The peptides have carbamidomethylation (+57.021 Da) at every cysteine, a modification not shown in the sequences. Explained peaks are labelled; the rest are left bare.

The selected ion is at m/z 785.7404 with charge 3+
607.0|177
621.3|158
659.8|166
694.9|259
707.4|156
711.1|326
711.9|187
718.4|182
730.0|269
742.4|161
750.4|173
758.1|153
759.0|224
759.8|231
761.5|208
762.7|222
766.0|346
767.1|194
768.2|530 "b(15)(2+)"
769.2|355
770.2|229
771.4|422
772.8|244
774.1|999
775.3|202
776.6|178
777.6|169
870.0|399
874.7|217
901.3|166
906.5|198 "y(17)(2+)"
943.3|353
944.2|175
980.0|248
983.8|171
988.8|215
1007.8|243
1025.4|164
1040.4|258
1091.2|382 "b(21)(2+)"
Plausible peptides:
1. VLAFIGDGSFQVTAQDVSTMLR - 0.30
2. VIAFIGDGSFQVTAQDVSTMIR - 0.05
Neutral mass: 2354.199 Da

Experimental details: Protease used: trypsin. Fragmentation was done with CID. Fragment masses are of low resolution, good to about 0.5 m/z.